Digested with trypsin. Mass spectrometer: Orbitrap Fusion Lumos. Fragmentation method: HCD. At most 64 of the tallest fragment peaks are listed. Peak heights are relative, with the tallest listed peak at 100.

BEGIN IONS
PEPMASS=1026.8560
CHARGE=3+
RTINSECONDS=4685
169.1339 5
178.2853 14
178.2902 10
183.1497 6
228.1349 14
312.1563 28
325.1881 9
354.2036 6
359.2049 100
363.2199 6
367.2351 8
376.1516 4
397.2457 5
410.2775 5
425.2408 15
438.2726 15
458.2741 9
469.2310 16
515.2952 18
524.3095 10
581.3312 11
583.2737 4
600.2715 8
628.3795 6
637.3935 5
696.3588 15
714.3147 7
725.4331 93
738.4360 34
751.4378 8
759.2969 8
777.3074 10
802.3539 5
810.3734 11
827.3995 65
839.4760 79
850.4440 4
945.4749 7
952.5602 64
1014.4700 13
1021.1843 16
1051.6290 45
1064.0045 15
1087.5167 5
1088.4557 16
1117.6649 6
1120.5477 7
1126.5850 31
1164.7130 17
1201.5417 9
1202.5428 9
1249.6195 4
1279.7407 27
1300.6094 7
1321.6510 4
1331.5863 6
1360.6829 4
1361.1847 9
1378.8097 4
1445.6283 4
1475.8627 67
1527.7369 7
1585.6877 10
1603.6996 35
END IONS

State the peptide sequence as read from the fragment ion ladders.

Neutral precursor mass: 3077.546 Da, from m/z 1026.8560 at charge 3+.

The y ladder begins at 19.018 (water plus a proton) and is read from the C-terminus:
y? 359.2049: +340.1871 = unidentified residues
y? 458.2741: +99.0692 = V
y? 515.2952: +57.0211 = G
y? 628.3795: +113.0843 = L/I
y? 725.4331: +97.0536 = P
y? 839.4760: +114.0429 = N
y? 952.5602: +113.0842 = L/I
y? 1051.6290: +99.0688 = V
y? 1164.7130: +113.0840 = L/I
y? 1279.7407: +115.0277 = D
y? 1378.8097: +99.0690 = V
y? 1475.8627: +97.0530 = P
Gap between the last y ion and the whole peptide (MH+): 1602.69 = unidentified residues

b-ion ladder, read starting at the N-terminus, from a single proton (1.007):
b2 228.1349: +227.1276 = a gap that may be A + R, or L/I + N, or Q + V (this step gives no order)
b3 325.1881: +97.0532 = P
b4 438.2726: +113.0845 = L/I
b5 581.3312: +143.0586 = E(+14.02)
b6 696.3588: +115.0276 = D
b7 827.3995: +131.0407 = M
b9 1087.5167: +260.1172 = a gap that may be L/I + M(+15.99), or P + Y (this step gives no order)
b10 1202.5428: +115.0261 = D
b11 1331.5863: +129.0435 = E
b12 1445.6283: +114.0420 = N
b14 1603.6996: +158.0713 = a gap that may be A + S, or G + T (this step gives no order)

From these steps alone: (227.1276 Da)PLE[+14.0157]DM(260.1172 Da)DEN(158.0713 Da)PVDLVLNPLGV(340.1871 Da). Each L may be isoleucine.

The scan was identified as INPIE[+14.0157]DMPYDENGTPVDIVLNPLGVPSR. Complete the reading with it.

227.1276 = IN (calculated 227.127)
260.1172 = PY (calculated 260.116)
158.0713 = GT (calculated 158.069)
340.1871 = PSR (calculated 340.186)
Peptide mass: 3077.538 Da (calculated).

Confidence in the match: 0.85
Marked peaks: 228.1349 b2, 312.1563 int. PVD, 325.1881 b3, 354.2036 int. PIE[+14.0157], 359.2049 y3, 363.2199 y7^2+, 367.2351 int. PLGV, 376.1516 int. PYD, 410.2775 a4, 425.2408 int. PVDI, 438.2726 b4, 458.2741 y4, 469.2310 int. PIE[+14.0157]D, 515.2952 y5, 524.3095 int. PVDIV, 581.3312 b5, 600.2715 int. PIE[+14.0157]DM, 628.3795 y6, 637.3935 int. PVDIVL, 696.3588 b6, 725.4331 y7, 738.4360 y14^2+, 810.3734 b7-17, 827.3995 b7, 839.4760 y8, 952.5602 y9, 1021.1843 parent-17^3+, 1051.6290 y10, 1087.5167 b9, 1126.5850 y21^2+, 1164.7130 y11, 1202.5428 b10, 1249.6195 y23^2+, 1279.7407 y12, 1331.5863 b11, 1378.8097 y13, 1445.6283 b12, 1475.8627 y14, 1585.6877 b14-18, 1603.6996 b14